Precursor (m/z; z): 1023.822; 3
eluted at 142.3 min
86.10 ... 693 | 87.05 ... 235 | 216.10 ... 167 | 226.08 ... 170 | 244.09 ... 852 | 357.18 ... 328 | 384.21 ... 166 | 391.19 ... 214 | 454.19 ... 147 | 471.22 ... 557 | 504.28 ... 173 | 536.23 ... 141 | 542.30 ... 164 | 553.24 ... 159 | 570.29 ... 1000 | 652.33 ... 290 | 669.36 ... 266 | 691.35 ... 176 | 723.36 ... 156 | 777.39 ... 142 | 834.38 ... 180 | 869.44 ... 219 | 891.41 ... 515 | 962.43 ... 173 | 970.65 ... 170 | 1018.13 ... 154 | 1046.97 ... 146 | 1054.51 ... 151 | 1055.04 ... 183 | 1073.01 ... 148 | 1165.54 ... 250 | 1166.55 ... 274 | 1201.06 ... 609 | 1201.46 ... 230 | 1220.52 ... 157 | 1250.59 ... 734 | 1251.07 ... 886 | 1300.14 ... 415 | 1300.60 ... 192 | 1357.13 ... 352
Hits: {"NELNVVADAFTAGAVELIEEAGGSADLSER and a sodium ion in place of a proton (+21.982 Da), position not fixed by the fragments": "weak, 40%", "other": "weak, 60%"}
Fragment ions:
86.10 ... 693 "immonium L/I" | 87.05 ... 235 "unassigned" | 216.10 ... 167 "a2" | 226.08 ... 170 "b2-H2O" | 244.09 ... 852 "b2" | 357.18 ... 328 "b3" | 384.21 ... 166 "unassigned" | 391.19 ... 214 "y3" | 454.19 ... 147 "b4-NH3" | 471.22 ... 557 "b4" | 504.28 ... 173 "y4" | 536.23 ... 141 "unassigned" | 542.30 ... 164 "unassigned" | 553.24 ... 159 "unassigned" | 570.29 ... 1000 "b5" | 652.33 ... 290 "b6-NH3" | 669.36 ... 266 "b6" | 691.35 ... 176 "unassigned" | 723.36 ... 156 "b7-NH3" | 777.39 ... 142 "unassigned" | 834.38 ... 180 "y8" | 869.44 ... 219 "unassigned" | 891.41 ... 515 "y9" | 962.43 ... 173 "y10" | 970.65 ... 170 "unassigned" | 1018.13 ... 154 "unassigned" | 1046.97 ... 146 "unassigned" | 1054.51 ... 151 "unassigned" | 1055.04 ... 183 "unassigned" | 1073.01 ... 148 "unassigned" | 1165.54 ... 250 "y23^2" | 1166.55 ... 274 "unassigned" | 1201.06 ... 609 "y24^2" | 1201.46 ... 230 "unassigned" | 1220.52 ... 157 "y12" | 1250.59 ... 734 "y25^2" | 1251.07 ... 886 "unassigned" | 1300.14 ... 415 "y26^2" | 1300.60 ... 192 "unassigned" | 1357.13 ... 352 "y27^2"

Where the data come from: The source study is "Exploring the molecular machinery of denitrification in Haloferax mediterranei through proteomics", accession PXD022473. Sampled organism(s): Haloferax mediterranei ATCC 33500. Experimental condition: strain: R-4 (ATCC 33500); material: membrane fraction (detergent micelles); genotype: wild type; treatment: anaerobic with 50 mM nitrate (denitrifying); time: 6 days anaerobic incubation; medium: 20% salt water with 0.5% yeast extract; extract: Triton X-100 solubilised membrane proteins; method: reversed-phase peptide LC, positive ESI QTOF, Auto MS/MS. Proteolytic enzyme: trypsin. MS2 fragmentation method: CID.